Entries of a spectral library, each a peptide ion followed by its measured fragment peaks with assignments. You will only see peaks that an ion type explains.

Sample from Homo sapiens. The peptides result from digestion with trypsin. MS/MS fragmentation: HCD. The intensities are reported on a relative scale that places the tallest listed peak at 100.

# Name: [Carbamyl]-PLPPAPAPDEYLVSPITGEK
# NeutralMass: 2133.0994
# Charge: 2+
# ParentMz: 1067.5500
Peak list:
[129.102:6.4] (y1-H2O)
[136.075:2.4] (Imm-Y)
[141.065:4.8] (b1)
[147.112:5.5] (y1)
[195.112:4.4] (PP internal)
[254.149:8.5] (b2)
[266.149:18.4] (PPA internal)
[333.175:1.8] (y3)
[351.200:1.7] (b3)
[644.355:11.2] (y6)
[731.390:13.4] (y7)
[808.406:1.8] (y15++)
[892.445:2.1] (y17++)
[931.988:2.2] (y18-H2O++)
[940.980:100.0] (y18++)
[1235.642:2.4] (y11)
[1447.722:7.6] (y13)
[1615.807:12.7] (y15)
[1783.912:5.5] (y17)
Probability: 99%

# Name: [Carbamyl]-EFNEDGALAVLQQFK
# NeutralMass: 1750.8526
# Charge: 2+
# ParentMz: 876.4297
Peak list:
[120.080:41.0] (Imm-F)
[129.102:13.7] (y1-H2O)
[145.060:12.0] (a1)
[147.112:13.0] (y1)
[173.055:48.6] (b1)
[242.149:13.9] (LQ internal)
[244.091:26.5] (NE internal)
[262.118:29.6] (FN internal)
[294.180:18.4] (y2)
[320.123:15.9] (b2)
[370.207:12.2] (LQQ internal)
[373.148:12.0] (FNE-H2O internal)
[391.159:28.6] (FNE internal)
[405.211:23.0] (y3-NH3)
[422.238:26.7] (y3)
[434.166:11.6] (b3)
[506.185:17.5] (FNED internal)
[532.285:17.8] (y4-H2O)
[533.270:26.1] (y4-NH3)
[545.196:12.6] (b4-H2O)
[546.180:14.4] (b4-NH3)
[550.296:42.3] (y4)
[563.207:39.3] (b4)
[663.379:92.6] (y5)
[718.229:12.3] (b6-NH3)
[735.252:26.4] (b6)
[762.447:54.2] (y6)
[806.289:31.1] (b7)
[833.484:100.0] (y7)
[946.567:73.5] (y8)
[1017.606:15.0] (y9)
[1074.622:50.6] (y10)
[1189.649:51.5] (y11)
[1318.698:19.5] (y12)
Probability: 99%